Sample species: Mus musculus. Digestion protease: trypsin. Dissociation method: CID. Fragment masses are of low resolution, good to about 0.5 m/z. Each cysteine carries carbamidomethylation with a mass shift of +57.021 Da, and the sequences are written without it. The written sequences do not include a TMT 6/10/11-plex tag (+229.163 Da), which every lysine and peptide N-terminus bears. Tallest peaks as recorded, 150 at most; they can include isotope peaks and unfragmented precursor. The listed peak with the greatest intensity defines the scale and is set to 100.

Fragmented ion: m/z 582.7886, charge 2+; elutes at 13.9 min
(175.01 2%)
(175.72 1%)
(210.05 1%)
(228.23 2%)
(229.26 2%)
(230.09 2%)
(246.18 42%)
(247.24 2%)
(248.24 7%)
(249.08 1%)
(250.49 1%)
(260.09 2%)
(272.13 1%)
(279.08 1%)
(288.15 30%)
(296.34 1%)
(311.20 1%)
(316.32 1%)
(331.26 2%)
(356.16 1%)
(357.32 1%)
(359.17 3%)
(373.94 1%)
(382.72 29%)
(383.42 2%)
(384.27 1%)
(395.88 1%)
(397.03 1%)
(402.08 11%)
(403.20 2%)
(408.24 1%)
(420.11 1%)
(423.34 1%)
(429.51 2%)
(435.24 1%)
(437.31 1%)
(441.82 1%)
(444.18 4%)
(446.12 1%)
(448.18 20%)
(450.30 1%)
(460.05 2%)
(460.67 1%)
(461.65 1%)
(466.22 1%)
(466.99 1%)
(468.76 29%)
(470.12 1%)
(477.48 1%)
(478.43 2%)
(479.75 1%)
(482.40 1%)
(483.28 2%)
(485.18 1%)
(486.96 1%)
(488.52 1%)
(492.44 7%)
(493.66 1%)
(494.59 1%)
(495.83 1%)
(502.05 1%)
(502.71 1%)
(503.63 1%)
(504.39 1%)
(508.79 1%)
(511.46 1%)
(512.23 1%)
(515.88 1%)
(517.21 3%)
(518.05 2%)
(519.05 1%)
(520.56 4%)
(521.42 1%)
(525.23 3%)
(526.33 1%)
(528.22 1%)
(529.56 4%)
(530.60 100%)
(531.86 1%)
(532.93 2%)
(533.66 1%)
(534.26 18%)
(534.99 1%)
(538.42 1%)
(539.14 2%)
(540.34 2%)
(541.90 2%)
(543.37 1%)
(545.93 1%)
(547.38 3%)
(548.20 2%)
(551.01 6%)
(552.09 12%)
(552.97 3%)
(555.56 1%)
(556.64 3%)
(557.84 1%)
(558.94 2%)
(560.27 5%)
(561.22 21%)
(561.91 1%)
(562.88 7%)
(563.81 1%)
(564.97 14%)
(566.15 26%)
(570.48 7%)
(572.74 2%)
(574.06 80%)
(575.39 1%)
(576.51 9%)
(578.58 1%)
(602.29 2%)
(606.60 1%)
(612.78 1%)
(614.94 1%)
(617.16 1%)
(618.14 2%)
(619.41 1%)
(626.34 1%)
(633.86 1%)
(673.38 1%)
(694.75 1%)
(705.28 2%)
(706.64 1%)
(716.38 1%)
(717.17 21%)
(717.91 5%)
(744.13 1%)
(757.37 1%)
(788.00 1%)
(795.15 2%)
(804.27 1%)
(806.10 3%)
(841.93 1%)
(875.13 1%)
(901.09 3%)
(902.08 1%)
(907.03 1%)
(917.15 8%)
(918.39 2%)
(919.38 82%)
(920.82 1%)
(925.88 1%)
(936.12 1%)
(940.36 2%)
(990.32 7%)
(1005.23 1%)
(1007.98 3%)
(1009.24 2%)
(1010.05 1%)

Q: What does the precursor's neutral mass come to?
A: 1163.563 Da [(m/z − 1.00728) × 2].

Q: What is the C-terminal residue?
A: R = arginine.

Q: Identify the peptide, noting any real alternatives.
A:
* ETAADSDAR, probability 0.95

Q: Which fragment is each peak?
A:
175.01 y1
246.18 y2
448.18 y4
705.28 y7
359.17 b1
717.17 b5
919.38 b7
990.32 b8
331.26 a1
574.06 precursor-H2O²⁺

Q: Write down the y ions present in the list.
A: y1, y2, y4 and y7.